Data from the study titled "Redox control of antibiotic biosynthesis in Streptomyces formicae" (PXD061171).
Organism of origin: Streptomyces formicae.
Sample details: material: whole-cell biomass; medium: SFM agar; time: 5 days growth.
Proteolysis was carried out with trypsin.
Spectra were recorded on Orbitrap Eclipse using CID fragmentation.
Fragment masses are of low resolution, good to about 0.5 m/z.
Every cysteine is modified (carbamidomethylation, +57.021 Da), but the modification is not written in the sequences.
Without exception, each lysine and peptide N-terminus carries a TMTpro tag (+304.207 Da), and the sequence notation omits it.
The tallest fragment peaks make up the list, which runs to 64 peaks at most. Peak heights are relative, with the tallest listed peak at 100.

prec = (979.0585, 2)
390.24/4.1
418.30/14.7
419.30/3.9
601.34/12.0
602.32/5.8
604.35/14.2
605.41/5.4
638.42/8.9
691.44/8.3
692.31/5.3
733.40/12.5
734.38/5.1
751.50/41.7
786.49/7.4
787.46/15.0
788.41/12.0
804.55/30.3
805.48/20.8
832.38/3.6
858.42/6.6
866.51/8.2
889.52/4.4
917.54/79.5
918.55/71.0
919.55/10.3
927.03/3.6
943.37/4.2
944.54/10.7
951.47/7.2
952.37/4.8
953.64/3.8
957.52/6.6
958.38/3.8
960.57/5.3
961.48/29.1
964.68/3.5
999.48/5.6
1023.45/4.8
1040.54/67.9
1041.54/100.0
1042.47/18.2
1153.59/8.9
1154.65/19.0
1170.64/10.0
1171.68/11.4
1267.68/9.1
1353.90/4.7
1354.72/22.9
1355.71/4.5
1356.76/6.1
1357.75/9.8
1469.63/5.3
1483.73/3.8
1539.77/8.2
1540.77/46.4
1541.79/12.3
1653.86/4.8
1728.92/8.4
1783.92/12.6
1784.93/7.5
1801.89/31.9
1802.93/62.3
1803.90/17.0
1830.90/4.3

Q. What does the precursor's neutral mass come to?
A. 1956.102 Da, obtained as 2 × (m/z − 1.00728).

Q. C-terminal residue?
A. Arginine, R.

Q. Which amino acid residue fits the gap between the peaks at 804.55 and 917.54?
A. The residue mass of leucine or isoleucine (L/I) is 113.08, which matches the gap of 112.99.

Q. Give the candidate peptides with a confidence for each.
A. IGESLIPGVWPTLDR, very strong

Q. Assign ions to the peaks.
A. {"y5": 601.34, "y6": 787.46, "y8": 943.37, "y9": 1040.54, "y10": 1153.59, "y12": 1353.90, "y14": 1539.77, "b1": 418.30, "b3": 604.35, "b4": 691.44, "b5": 804.55, "b6": 917.54, "b9": 1170.64, "b10": 1356.76, "y9-NH3": 1023.45, "b5-H2O": 786.49, "a1": 390.24, "a6": 889.52, "b1 isotope": 419.30, "y5 isotope": 602.32, "b3 isotope": 605.41}

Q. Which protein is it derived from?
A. FAD-binding protein (KY5_6674, A0A291QJE3), residues 46 to 60.

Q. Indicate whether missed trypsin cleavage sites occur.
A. Zero missed sites.

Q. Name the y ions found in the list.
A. y5, y6, y8, y9, y10, y12 and y14.

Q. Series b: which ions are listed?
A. b1, b3, b4, b5, b6, b9 and b10.